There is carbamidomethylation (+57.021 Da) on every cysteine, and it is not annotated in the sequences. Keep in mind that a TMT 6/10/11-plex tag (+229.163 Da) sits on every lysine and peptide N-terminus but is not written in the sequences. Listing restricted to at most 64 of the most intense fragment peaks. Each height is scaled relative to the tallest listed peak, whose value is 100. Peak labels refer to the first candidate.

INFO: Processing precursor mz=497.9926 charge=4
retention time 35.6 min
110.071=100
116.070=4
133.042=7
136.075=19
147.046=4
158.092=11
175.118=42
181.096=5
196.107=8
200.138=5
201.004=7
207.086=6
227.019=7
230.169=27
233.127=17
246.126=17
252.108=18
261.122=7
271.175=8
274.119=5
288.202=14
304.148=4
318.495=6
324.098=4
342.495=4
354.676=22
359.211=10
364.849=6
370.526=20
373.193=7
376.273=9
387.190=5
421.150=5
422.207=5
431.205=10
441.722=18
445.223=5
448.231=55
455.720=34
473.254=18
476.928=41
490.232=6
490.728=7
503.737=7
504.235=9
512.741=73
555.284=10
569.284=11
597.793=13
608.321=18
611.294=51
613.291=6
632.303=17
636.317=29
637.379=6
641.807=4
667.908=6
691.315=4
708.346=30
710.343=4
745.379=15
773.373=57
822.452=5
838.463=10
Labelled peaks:
* 175.118 = y1
* 288.202 = y2
* 448.231 = y3
* 611.294 = y4
* 708.346 = y5
* 354.676 = y5^2
* 359.211 = b1
* 473.254 = b2
* 636.317 = b3
* 773.373 = b4
* 387.190 = b4^2
* 455.720 = b5^2
* 304.148 = b5^3
* 512.741 = b6^2
* 569.284 = b7^2
* 597.793 = b8^2
* 158.092 = y1-NH3
* 271.175 = y2-NH3
* 431.205 = y3-NH3
* 691.315 = y5-NH3
* 503.737 = b6-H2O^2
* 632.303 = b9-H2O^2
* 608.321 = a3
* 745.379 = a4
* 233.127 = int. PY-CO
* 246.126 = int. CL-CO
* 252.108 = int. HN
* 261.122 = int. PY
* 274.119 = int. CL
* 324.098 = int. YC
* 421.150 = int. PYC
* 110.071 = immonium H
* 133.042 = immonium C(cam)
* 136.075 = immonium Y
* 230.169 = intact tag
Likeliest peptide: ENYHHNIGSPYCLR
P(correct): 0.99
Mods: only the fixed ones; Monoisotopic mass: 1987.9526 Da; Precursor error: -5.7 ppm; Matched intensity: 77%; Cleavages seen: 13 of 13; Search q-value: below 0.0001; Protein's organism: Mus musculus; Neutral mass: 1987.941 Da

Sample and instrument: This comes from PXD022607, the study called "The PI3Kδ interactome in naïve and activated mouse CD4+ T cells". The origin of the sample is Mus musculus. Recorded for this sample: material: CD4+ T cell blasts; extract: streptavidin affinity purification; mixed: p110δ-AviTag vs control pull-down, unstimulated vs TCR-stimulated. Digestion enzyme: trypsin. Note that the data were acquired on Q Exactive Plus with HCD fragmentation.